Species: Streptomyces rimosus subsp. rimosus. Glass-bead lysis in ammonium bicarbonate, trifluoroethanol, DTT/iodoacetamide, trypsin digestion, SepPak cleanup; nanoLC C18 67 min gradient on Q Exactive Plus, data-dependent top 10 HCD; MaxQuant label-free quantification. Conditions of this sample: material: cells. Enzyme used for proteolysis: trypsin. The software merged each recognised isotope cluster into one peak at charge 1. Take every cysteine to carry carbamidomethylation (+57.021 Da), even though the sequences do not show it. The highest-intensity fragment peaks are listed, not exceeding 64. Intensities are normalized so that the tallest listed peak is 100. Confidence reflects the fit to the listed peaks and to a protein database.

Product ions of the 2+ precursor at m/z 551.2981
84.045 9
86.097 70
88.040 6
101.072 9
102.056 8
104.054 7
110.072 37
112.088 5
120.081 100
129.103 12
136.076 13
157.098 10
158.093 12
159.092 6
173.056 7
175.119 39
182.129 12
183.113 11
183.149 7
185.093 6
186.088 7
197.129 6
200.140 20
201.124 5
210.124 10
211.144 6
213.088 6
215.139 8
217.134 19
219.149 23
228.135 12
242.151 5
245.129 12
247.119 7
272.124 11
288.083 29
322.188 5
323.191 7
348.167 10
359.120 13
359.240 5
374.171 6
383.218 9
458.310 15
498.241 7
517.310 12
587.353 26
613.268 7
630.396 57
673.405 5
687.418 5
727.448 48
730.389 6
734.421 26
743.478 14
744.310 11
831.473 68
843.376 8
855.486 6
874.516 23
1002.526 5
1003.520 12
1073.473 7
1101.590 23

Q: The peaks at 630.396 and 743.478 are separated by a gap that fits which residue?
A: Subtraction gives 113.082, which matches the residue mass of leucine or isoleucine (L/I) (113.084).

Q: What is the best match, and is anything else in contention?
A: DGDAIGALLTR (99%)

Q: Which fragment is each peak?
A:
m/z 86.097: immonium L/I
m/z 88.040: a(1)
m/z 112.088: immonium R-17
m/z 158.093: y(1)-17
m/z 173.056: b(2)
m/z 175.119: y(1)
m/z 242.151: internal AIG
m/z 288.083: b(3)
m/z 359.120: b(4)
m/z 630.396: y(6)
m/z 743.478: y(7)
m/z 1101.590: precursor

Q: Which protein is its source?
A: Probable cell division protein WhiA (whiA, A0ABY3Z8Q2), residues 188 to 198.

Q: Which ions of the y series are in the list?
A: y1, y6 and y7.

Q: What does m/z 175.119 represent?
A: mz=175.119; ion=y(1); description=the last residue (R), charge 1+

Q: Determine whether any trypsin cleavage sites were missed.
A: No missed cleavages.